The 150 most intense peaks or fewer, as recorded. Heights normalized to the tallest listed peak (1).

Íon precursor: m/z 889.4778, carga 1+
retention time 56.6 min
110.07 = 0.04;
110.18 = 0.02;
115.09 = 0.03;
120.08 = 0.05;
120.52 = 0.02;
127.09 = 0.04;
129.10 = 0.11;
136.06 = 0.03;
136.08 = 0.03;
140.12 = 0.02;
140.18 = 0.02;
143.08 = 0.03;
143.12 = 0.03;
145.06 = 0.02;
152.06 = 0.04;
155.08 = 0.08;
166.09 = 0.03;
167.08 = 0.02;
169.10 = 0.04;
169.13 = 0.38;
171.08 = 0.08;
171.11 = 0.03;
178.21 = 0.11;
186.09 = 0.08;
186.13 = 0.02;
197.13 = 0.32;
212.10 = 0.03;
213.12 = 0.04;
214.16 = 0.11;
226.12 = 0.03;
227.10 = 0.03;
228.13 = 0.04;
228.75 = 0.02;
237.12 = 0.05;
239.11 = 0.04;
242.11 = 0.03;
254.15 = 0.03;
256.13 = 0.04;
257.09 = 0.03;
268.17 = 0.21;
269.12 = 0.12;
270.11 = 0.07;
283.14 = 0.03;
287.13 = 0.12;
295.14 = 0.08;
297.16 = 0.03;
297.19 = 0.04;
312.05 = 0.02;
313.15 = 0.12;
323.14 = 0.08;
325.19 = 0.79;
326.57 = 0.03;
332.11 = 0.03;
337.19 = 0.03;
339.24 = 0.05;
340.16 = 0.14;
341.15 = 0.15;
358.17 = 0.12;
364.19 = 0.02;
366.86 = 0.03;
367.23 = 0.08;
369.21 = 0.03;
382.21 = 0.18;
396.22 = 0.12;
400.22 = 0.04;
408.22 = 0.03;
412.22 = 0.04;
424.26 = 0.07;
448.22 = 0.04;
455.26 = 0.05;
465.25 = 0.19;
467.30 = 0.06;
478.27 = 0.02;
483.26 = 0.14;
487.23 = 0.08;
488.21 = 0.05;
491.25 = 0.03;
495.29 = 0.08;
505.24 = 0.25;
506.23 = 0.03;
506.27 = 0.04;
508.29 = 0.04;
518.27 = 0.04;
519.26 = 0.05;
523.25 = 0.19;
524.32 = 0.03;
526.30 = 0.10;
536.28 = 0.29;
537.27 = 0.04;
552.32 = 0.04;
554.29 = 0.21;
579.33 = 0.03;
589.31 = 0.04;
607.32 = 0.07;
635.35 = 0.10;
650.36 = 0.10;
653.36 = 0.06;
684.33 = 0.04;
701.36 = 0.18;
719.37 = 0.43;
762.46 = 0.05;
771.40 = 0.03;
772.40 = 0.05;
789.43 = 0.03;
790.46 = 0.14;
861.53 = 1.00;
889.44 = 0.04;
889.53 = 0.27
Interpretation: VAPVQGTAF - 0.99
Monoisotopic mass: 888.4705 Da
Protein match: Galactose mutarotase (GALM, Q96C23)
Observed mass: 888.471 Da
Residues the ladder does not order: V1-A2
Annotated peaks: 325.19 internal PVQ; 719.37 y7; 505.24 y5-H2O; 268.17 b3; 554.29 internal PVQGTA; 523.25 y5; 382.21 internal PVQG; 701.36 y7-H2O; 483.26 internal PVQGT; 358.17 internal QGTA; 287.13 internal QGT; 396.22 internal APVQ; 269.12 internal QGT-H2O; 635.35 b7-H2O; 495.29 b5; 367.23 b4; 653.36 b7; 467.30 a5; 237.12 y2; 120.08 imm. F; 339.24 a4; 772.40 y8-H2O; 552.32 b6; 166.09 y1; 506.23 y5-NH3; 143.12 a2; 524.32 a6; 171.11 b2; 478.27 b5-NH3

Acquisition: Species: Homo sapiens. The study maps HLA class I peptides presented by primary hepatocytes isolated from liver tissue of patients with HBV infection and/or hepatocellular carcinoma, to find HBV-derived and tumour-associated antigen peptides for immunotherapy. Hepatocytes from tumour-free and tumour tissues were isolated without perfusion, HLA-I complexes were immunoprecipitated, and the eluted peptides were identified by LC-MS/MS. Sample conditions: extract: HLA-I bound peptides (immunoprecipitation). Which protease was used? None; the peptides were measured undigested. Instrument = Orbitrap Fusion Lumos; fragmentation = HCD.